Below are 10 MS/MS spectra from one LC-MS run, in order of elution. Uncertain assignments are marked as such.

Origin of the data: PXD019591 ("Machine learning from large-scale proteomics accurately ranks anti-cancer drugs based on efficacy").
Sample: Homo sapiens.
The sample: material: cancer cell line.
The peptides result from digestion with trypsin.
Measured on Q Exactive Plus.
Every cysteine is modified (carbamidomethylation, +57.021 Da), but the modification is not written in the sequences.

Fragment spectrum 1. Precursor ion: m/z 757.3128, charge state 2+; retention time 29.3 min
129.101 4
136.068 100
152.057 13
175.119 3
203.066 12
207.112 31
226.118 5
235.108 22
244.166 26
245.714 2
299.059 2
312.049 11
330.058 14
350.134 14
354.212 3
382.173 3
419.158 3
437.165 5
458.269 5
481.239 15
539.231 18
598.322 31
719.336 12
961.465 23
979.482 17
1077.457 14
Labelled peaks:
244.17 y2 +PK
598.32 y5 +PEQ
1077.46 y10
539.23 y10++
235.11 b2 +YA
350.13 b3 +D
437.17 b4 +S
129.10 y1-H2O
354.21 y3-H2O
979.48 y10-H3PO4
419.16 b4-H2O
207.11 a2
203.07 int(DS)
226.12 int(QP)
What it could be:
* YADSPGASS(ph)PEQPK	70%
* YADSPGAS(ph)SPEQPK	20%
Same sequence; the site is what is uncertain.
Precursor neutral mass: 1512.611 Da

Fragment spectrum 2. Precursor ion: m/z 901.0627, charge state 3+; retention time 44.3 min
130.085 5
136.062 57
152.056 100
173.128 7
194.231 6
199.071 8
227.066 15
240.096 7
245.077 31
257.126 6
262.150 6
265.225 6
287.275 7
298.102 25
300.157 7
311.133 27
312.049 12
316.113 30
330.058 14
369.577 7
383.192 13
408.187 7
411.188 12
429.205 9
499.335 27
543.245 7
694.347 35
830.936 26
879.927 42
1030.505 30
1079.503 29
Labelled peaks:
499.34 y4
1079.50 y20++
245.08 b2 +ED
316.11 b3 +A
429.21 b4 +L
130.09 y1-NH3
879.93 y17-H3PO4++
1030.51 y20-H3PO4++
227.07 b2-H2O
298.10 b3-H2O
411.19 b4-H2O
300.16 int(DAL)
What it could be:
* EDALDDSVSSSSVHAS(ph)PLASS(ph)PVRK	30%
* EDALDDSVSSSSVHASPLAS(ph)S(ph)PVRK	10%
* EDALDDSVSSSS(ph)VHASPLASS(ph)PVRK	10%
* EDALDDSVSS(ph)SSVHASPLASS(ph)PVRK	5%
Same sequence; the site is what is uncertain.
Precursor neutral mass: 2700.166 Da

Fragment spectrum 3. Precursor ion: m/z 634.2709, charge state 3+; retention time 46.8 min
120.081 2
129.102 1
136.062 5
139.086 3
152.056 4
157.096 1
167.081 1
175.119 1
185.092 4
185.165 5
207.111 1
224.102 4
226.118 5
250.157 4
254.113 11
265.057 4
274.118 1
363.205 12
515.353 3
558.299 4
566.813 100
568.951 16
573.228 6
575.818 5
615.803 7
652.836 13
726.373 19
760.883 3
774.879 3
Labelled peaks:
175.12 y1 +R
250.16 y4++ +ARP
363.21 y6++ +PE
615.80 y10++
265.06 b2 +S(ph)P
566.81 y10-H3PO4++
652.84 y12-H3PO4++
726.37 y13-H3PO4++
167.08 b2-H3PO4
254.11 b3-H3PO4
573.23 b6-H3PO4
157.10 int(PS-CO)
185.09 int(PS)
226.12 int(PQ)
120.08 F immonium
What it could be:
* S(ph)PSFGDPQLS(ph)PEARPR	80%
* SPS(ph)FGDPQLS(ph)PEARPR	10%
Same sequence; the site is what is uncertain.
Precursor neutral mass: 1899.791 Da

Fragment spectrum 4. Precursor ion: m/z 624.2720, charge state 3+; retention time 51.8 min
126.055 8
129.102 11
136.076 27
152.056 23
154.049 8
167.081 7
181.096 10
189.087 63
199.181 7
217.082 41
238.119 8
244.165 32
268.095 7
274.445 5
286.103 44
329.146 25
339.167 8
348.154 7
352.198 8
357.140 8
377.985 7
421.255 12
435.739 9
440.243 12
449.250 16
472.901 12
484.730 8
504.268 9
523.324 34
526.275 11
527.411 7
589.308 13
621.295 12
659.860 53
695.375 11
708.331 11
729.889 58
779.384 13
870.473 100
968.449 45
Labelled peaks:
244.17 y2 +PK
621.30 y5 +PLS(ph)
708.33 y6 +S
968.45 y8 +PY
484.73 y8++
217.08 b2 +SE
129.10 y1-H2O
523.32 y5-H3PO4
870.47 y8-H3PO4
435.74 y8-H3PO4++
504.27 y9-H3PO4++
659.86 y12-H3PO4++
695.38 y13-H3PO4++
286.10 b3-H3PO4
357.14 b4-H3PO4
189.09 a2
348.15 int(PYS)
352.20 int(TLH)
449.25 int(PTLH)
136.08 Y immonium
What it could be:
* SES(ph)APTLHPYSPLS(ph)PK	90%
* S(ph)ESAPTLHPYSPLS(ph)PK	5%
Same sequence; the site is what is uncertain.
Modifications: phosphorylation on S3 and phosphorylation on S14; Precursor neutral mass: 1869.794 Da

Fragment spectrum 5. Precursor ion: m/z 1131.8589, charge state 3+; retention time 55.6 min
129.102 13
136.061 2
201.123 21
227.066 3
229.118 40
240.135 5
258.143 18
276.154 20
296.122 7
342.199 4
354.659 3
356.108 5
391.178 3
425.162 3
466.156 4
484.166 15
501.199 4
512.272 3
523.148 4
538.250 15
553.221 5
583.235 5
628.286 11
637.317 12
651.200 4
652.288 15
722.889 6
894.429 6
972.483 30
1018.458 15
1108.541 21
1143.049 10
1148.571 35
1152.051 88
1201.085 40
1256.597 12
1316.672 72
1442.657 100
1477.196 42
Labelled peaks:
276.15 y2 +EK
391.18 y3 +D
538.25 y4 +F
637.32 y5 +V
1148.57 y10
1316.67 y12 +PA
722.89 y13++ +K
972.48 y18++
1108.54 y21++ +GSQ
1152.05 y22++ +S
229.12 b2 +VE
342.20 b3 +L
129.10 y1-H2O
258.14 y2-H2O
1143.05 y22-H2O++
1256.60 y24-H2O++
894.43 b8-H3PO4
201.12 a2
512.27 int(PLATE)
651.20 int(PS(ph)EEQ)
What it could be:
* VELPS(ph)EEQVSGSQGPSEEKPAPLATEVFDEK	80%
* VELPSEEQVS(ph)GSQGPSEEKPAPLATEVFDEK	5%
Same sequence; the site is what is uncertain.
Precursor neutral mass: 3392.555 Da

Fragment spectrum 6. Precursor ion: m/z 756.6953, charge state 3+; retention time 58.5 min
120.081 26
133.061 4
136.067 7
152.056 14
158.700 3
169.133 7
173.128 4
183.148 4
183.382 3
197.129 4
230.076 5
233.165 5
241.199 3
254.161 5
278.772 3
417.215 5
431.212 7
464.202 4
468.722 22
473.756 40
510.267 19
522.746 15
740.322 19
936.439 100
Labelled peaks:
510.27 y4
740.32 y6 +DD
936.44 y8 +PV
468.72 y8++
254.16 b2 +RP
431.21 b8-H3PO4++
169.13 int(PV-CO)
197.13 int(PV)
120.08 F immonium
What it could be:
* RPTPQDS(ph)PIFLPVDDTSFR	60%
* RPT(ph)PQDSPIFLPVDDTSFR	30%
Same sequence; the site is what is uncertain.
Precursor neutral mass: 2267.064 Da

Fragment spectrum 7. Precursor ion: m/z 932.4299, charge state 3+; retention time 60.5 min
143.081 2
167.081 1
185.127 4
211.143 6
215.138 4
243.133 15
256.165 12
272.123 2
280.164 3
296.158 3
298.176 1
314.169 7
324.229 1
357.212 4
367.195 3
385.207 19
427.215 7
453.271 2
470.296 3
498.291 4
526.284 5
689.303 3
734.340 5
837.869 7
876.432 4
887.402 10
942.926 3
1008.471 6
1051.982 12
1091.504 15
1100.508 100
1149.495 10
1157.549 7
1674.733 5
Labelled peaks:
876.43 y7
689.30 y11++
1149.50 y19++
143.08 b2 +AA
256.17 b3 +I
385.21 b4 +E
498.29 b5 +L
1674.73 y14-H3PO4
837.87 y14-H3PO4++
887.40 y15-H3PO4++
1008.47 y17-H3PO4++
1051.98 y18-H3PO4++
1100.51 y19-H3PO4++
367.20 b4-H2O
357.21 a4
470.30 a5
185.13 int(AI)
211.14 int(LP)
215.14 int(IE-CO)
243.13 int(IE)
280.16 int(LPS-H2O)
296.16 int(AIE-H2O)
298.18 int(LPS)
314.17 int(AIE)
427.22 int(ELPS)
453.27 int(IELP)
526.28 int(PSLEV)
What it could be:
* AAIELPSLEVLS(ph)DQEEDREQCGVK	90%
Modifications: phosphorylation on S12; Precursor neutral mass: 2794.268 Da

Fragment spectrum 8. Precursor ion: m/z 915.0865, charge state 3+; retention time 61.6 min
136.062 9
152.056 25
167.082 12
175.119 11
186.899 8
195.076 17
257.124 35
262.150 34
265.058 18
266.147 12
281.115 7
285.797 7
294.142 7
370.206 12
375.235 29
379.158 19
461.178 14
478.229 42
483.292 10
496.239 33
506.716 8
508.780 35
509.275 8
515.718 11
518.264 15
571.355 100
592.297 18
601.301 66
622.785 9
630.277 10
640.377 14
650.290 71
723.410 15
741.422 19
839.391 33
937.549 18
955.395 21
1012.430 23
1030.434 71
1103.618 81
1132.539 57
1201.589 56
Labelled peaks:
175.12 y1 +R
262.15 y2 +S
375.24 y3 +L
571.36 y5 +PV
518.26 y9++
650.29 y11++ +PS(ph)
1030.43 b10
640.38 y6-H3PO4
741.42 y7-H3PO4
937.55 y9-H3PO4
1201.59 y11-H3PO4
601.30 y11-H3PO4++
496.24 b5-H2O
955.40 b9-H2O
1012.43 b10-H2O
265.06 int(PS(ph))
461.18 int(PS(ph)PV)
What it could be:
* EPTSVSENEGISTIPS(ph)PVTS(ph)PVLSR	90%
Modifications: phosphorylation on S16 and phosphorylation on S20; Precursor neutral mass: 2742.238 Da

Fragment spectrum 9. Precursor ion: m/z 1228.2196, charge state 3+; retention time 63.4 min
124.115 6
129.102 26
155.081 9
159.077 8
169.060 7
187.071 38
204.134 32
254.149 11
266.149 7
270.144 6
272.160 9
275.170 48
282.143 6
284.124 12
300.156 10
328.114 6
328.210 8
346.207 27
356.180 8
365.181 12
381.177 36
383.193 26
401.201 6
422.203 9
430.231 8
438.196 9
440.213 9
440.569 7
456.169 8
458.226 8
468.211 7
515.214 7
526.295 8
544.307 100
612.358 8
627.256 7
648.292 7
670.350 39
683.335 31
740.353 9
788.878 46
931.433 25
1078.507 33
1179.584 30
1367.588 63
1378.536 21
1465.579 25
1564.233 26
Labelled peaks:
204.13 y2 +GK
275.17 y3 +A
346.21 y4 +A
544.31 y6 +PT
515.21 y10++
1378.54 y13 +SDF
1465.58 y14 +S
187.07 b2 +EG
300.16 b3 +I
401.20 b4 +T
458.23 b5 +G
129.10 y1-H2O
430.23 y5-NH3
526.30 y6-H2O
670.35 y8-H3PO4
456.17 y9-NH3++
931.43 y10-H3PO4
1078.51 y11-H3PO4
1367.59 y14-H3PO4
1564.23 y32-H3PO4++
169.06 b2-H2O
282.14 b3-H2O
383.19 b4-H2O
440.21 b5-H2O
159.08 a2
272.16 a3
155.08 int(GP)
266.15 int(PPA)
270.14 int(PTA)
284.12 int(PAD)
328.11 int(PDD)
381.18 int(PPAD)
468.21 int(PPADS)
What it could be:
* EGITGPPADSSKPIGPDDAIDALSSDFTCGS(ph)PTAAGK	90%
Modifications: phosphorylation on S31; Precursor neutral mass: 3681.637 Da

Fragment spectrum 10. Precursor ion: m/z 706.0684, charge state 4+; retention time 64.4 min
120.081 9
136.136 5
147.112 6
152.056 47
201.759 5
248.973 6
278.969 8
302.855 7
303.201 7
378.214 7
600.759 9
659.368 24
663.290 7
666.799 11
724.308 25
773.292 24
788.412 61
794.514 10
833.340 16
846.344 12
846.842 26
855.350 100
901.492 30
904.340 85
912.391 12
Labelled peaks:
147.11 y1 +K
303.20 y3 +GV
659.37 y6 +ENL
788.41 y7 +E
901.49 y8 +I
600.76 b9++
773.29 b12++ +DDD
904.34 b14++ +FD
724.31 b12-H3PO4++
855.35 b14-H3PO4++
120.08 F immonium
What it could be:
* RTS(ph)FDDRLEDDDFDLIEENLGVK	55%
* RT(ph)SFDDRLEDDDFDLIEENLGVK	30%
Same sequence; the site is what is uncertain.
Precursor neutral mass: 2820.244 Da